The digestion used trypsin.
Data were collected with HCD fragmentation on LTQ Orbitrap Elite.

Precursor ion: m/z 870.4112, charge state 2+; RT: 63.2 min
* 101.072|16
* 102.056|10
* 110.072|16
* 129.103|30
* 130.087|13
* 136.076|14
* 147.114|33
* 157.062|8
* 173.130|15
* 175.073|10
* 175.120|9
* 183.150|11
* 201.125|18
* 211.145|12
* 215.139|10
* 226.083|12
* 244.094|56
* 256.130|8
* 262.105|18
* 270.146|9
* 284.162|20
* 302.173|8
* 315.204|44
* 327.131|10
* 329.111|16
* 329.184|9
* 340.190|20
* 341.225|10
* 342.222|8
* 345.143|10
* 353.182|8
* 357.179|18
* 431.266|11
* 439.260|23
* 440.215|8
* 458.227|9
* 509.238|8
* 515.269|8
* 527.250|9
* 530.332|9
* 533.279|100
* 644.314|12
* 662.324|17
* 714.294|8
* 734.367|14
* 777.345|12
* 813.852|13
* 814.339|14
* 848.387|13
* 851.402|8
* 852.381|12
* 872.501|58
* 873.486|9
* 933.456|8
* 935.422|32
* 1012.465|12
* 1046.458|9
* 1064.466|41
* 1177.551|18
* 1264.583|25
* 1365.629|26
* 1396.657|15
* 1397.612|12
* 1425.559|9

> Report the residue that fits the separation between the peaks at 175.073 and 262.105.
Observed 87.032, residue mass 87.032, matched to serine (S).

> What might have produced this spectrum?
SSSITSIESADEPGTMK
How sure: secure

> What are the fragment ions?
102.06 imm. E
129.10 y1-H2O
130.09 y1-NH3
147.11 y1
157.06 b2-H2O
173.13 int. SI-CO
175.07 b2
201.13 int. SI
215.14 int. IT
244.09 b3-H2O
256.13 int. PGT
262.11 b3
284.16 int. SIT-H2O
302.17 int. SIT
357.18 b4-H2O
458.23 b5-H2O
515.27 y5-H2O
533.28 y5
644.31 y6-H2O
662.32 y6
777.35 y7
848.39 y8
935.42 y9
1046.46 y10-H2O
1064.47 y10
1177.55 y11
1264.58 y12
1365.63 y13